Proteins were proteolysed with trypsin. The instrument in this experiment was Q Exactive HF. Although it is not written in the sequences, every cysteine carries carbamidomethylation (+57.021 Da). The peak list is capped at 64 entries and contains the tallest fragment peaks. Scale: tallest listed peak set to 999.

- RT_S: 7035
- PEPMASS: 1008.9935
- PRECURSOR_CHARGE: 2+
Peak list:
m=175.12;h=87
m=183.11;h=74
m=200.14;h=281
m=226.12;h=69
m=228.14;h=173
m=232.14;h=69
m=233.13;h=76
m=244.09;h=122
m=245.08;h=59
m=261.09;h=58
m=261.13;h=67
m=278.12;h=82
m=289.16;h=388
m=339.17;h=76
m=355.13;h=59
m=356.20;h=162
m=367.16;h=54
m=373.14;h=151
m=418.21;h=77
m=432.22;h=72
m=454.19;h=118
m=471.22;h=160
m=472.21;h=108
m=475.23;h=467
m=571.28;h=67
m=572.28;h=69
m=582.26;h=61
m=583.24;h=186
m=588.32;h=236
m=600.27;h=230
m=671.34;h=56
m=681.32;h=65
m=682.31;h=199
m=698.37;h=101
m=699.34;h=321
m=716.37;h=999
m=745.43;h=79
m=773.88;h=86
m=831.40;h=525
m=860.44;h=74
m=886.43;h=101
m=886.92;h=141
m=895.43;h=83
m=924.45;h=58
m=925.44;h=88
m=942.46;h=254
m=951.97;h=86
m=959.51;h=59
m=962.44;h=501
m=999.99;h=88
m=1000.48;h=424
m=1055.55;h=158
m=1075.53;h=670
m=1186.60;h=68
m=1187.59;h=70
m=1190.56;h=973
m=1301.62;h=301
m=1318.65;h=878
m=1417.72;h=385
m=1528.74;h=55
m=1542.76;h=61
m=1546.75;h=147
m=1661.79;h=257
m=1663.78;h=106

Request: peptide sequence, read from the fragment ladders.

For the precursor at m/z 1008.9935 in charge state 2+, the neutral mass is 2015.972 Da.

y-ion series, C-terminus onward, starting at 19.018 (water plus a proton):
y1 175.12: +156.10 = R
y2 232.14: +57.02 = G
y3 289.16: +57.02 = G
y4 418.21: +129.05 = E
y5 475.23: +57.02 = G
y6 588.32: +113.09 = L/I
y7 716.37: +128.05 = Q
y8 831.40: +115.03 = D
y9 962.44: +131.04 = M
y10 1075.53: +113.09 = L/I
y11 1190.56: +115.03 = D
y12 1318.65: +128.09 = K
y13 1417.72: +99.07 = V
y14 1546.75: +129.03 = E
y15 1661.79: +115.04 = D
From the last y ion to the intact peptide (MH+): 355.19 = a gap (residues unknown)

b-ion series, N-terminus onward, starting at 1.007 (a proton):
b2 228.14: +227.13 = maybe A + R, or L/I + N, or Q + V; order not shown
b3 356.20: +128.06 = Q
b4 471.22: +115.02 = D
b5 600.27: +129.05 = E
b6 699.34: +99.07 = V
b8 942.46: +243.12 = maybe D + K, or G + W, or R + S; order not shown
b9 1055.55: +113.09 = L/I
b11 1301.62: +246.07 = maybe D + M; order not shown
b13 1542.76: +241.14 = maybe L/I + Q; order not shown

So far the sequence reads [gap 227.13]QDEVKDLMDQLGEGGR, with masses in place of the unread parts. Read L as L or I.

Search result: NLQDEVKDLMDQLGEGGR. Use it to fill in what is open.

227.13 = NL (calculated 227.127)
Calculated mass 2015.958 Da; observed 2015.972 Da.

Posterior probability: 99%
Peak labels: 175.12 y1 | 200.14 a2 | 228.14 b2 | 232.14 y2 | 244.09 int(QD) | 245.08 int(DE) | 289.16 y3 | 339.17 b3-NH3 | 355.13 int(QDE-H2O) | 356.20 b3 | 373.14 int(QDE) | 418.21 y4 | 454.19 b4-NH3 | 471.22 b4 | 472.21 int(QDEV) | 475.23 y5 | 572.28 a5 | 582.26 b5-H2O | 583.24 b5-NH3 | 588.32 y6 | 600.27 b5 | 681.32 b6-H2O | 682.31 b6-NH3 | 699.34 b6 | 716.37 y7 | 773.88 y14++ | 831.40 y8 | 886.43 y16-H2O++ | 886.92 y16-NH3++ | 895.43 y16++ | 924.45 b8-H2O | 942.46 b8 | 951.97 y17++ | 962.44 y9 | 999.99 precursor-H2O++ | 1000.48 precursor-NH3++ | 1055.55 b9 | 1075.53 y10 | 1190.56 y11 | 1301.62 b11 | 1318.65 y12 | 1417.72 y13 | 1528.74 y14-H2O | 1542.76 b13 | 1546.75 y14 | 1661.79 y15